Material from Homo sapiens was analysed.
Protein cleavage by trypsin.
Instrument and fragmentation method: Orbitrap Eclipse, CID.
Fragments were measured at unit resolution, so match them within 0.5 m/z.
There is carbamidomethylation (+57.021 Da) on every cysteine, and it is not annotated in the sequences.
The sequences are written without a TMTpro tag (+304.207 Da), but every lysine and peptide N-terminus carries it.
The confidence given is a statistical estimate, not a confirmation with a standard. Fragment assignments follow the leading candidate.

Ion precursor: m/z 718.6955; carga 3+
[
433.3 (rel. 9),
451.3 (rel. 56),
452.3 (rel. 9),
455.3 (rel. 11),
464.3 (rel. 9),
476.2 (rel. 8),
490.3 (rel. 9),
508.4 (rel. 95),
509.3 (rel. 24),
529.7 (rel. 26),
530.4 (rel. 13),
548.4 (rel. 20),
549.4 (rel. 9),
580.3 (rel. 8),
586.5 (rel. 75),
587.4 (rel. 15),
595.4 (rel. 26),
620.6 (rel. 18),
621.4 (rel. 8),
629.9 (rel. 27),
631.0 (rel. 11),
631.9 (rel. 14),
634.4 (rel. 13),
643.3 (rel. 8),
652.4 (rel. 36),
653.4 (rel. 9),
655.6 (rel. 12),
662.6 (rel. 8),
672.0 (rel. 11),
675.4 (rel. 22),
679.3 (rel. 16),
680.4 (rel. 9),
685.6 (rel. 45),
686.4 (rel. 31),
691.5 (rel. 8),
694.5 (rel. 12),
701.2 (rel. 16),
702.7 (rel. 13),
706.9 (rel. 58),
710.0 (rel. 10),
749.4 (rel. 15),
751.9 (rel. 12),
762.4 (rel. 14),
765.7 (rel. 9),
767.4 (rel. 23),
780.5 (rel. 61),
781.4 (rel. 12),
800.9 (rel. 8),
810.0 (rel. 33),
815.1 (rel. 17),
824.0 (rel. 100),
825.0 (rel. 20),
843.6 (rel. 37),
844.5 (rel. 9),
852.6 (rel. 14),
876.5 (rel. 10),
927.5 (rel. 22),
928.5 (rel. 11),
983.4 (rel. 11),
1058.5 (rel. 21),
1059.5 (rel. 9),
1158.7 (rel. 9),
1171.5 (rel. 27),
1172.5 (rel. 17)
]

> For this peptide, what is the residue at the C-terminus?
Lysine, written K.

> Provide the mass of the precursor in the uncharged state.
The neutral mass is 2153.065 Da, from (m/z − 1.00728) × 3.

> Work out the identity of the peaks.
451.3 y1 +K, 508.4 y2 +G, 595.4 y3 +S, 652.4 y4 +G, 767.4 y5 +D, 983.4 y7 +SE, 580.3 b2 +CD, 927.5 b5 +VTF, 1058.5 b6 +M, 1171.5 b7 +L, 586.5 b7(2+), 629.9 b8(2+) +S, 694.5 b9(2+) +E, 751.9 b10(2+) +D, 780.5 b11(2+) +G, 824.0 b12(2+) +S, 852.6 b13(2+) +G, 490.3 y2-18, 634.4 y4-18, 749.4 y5-18, 762.4 b4-18, 685.6 b9-18(2+), 815.1 b12-18(2+), 843.6 b13-18(2+), 452.3 y1 iso1, 509.3 y2 iso1, 653.4 y4 iso1, 928.5 b5 iso1, 1059.5 b6 iso1, 1172.5 b7 iso1

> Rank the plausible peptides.
CDVTFMLSEDGSGK, almost certain, 99%

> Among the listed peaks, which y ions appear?
y1, y2, y3, y4, y5 and y7.